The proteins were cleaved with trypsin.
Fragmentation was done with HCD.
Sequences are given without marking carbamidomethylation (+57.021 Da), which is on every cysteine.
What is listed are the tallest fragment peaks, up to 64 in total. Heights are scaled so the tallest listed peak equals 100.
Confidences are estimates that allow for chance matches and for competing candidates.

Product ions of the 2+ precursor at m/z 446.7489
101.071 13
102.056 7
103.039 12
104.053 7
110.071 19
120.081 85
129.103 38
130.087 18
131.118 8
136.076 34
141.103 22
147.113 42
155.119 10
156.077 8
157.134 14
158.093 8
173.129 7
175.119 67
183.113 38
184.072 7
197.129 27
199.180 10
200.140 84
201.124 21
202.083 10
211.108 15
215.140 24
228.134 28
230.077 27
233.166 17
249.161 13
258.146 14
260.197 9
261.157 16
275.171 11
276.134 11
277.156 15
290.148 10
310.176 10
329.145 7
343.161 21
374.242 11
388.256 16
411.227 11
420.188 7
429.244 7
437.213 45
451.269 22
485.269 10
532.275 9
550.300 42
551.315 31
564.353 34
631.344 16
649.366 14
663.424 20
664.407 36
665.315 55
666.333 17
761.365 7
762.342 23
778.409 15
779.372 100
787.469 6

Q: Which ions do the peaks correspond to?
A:
175.119 → y1 +R
451.269 → y3 +YL
564.353 → y4 +I
663.424 → y5 +V
230.077 → b2 +ND
329.145 → b3 +V
158.093 → y1-NH3
202.083 → a2
136.076 → Imm-Y

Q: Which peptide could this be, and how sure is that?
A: NDVIYLR
Assignment confidence: 0.90
Runners-up: none in contention

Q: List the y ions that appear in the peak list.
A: y1, y3, y4 and y5.

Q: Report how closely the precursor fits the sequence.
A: From the calculated m/z, 446.7480, an error of +2.0 ppm follows.